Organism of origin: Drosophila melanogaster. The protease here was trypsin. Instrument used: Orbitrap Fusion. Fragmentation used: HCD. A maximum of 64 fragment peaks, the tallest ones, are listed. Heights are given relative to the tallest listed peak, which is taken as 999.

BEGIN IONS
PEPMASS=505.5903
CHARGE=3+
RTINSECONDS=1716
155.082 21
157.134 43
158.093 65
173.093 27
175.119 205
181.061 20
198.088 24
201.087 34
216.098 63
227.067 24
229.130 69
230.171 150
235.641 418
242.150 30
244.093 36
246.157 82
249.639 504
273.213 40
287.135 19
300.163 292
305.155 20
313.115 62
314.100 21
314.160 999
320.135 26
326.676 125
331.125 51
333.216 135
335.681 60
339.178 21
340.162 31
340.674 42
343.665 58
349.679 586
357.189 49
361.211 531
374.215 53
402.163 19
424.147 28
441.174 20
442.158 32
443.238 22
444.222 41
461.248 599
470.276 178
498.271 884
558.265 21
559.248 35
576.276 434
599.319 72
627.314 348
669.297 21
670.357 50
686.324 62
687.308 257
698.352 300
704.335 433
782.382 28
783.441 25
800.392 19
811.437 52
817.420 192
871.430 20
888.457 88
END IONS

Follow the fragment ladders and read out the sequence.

Converting the precursor at m/z 505.5903 (3+) to neutral mass gives 1513.749 Da.

Start at 19.018 (water plus a proton) and follow the y series from the C-terminus:
y1 175.119: +156.101 = R
y2 246.157: +71.038 = A
y3 374.215: +128.058 = Q
y4 461.248: +87.033 = S
y5 576.276: +115.028 = D
y6 704.335: +128.059 = Q
y7 817.420: +113.085 = L/I
y8 888.457: +71.037 = A
Interval from the last y ion to the full peptide (MH+): 626.30 = an unassigned stretch

Here is the b series, read from the N-terminus and starting from a proton (1.007):
b1 361.211: +360.204 = M with the terminal +229.16
b2 498.271: +137.060 = H
b3 627.314: +129.043 = E
b4 698.352: +71.038 = A
b5 811.437: +113.085 = L/I

The peptide matched here is (+229.16)-MHEALQDSQAR; its mass is calculated as 1513.751 Da. These steps cannot tell L from I.

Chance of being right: 99%
Marked peaks:
175.119	y1
246.157	y2
374.215	y3
461.248	y4
576.276	y5
704.335	y6
817.420	y7
888.457	y8
361.211	b1
498.271	b2
249.639	b2++
627.314	b3
314.160	b3++
698.352	b4
349.679	b4++
811.437	b5
158.093	y1-NH3
229.130	y2-NH3
357.189	y3-NH3
443.238	y4-H2O
444.222	y4-NH3
558.265	y5-H2O
559.248	y5-NH3
686.324	y6-H2O
687.308	y6-NH3
343.665	y6-H2O++
800.392	y7-NH3
871.430	y8-NH3
305.155	b3-H2O++
340.674	b4-H2O++
333.216	a1
470.276	a2
599.319	a3
670.357	a4
783.441	a5
173.093	int(EA-CO)
198.088	int(SQ-H2O)
201.087	int(EA)
216.098	int(SQ)
242.150	int(LQ)
244.093	int(QD)
287.135	int(SQA)
313.115	int(QDS-H2O)
331.125	int(QDS)
402.163	int(DSQA)
230.171	cleaved tag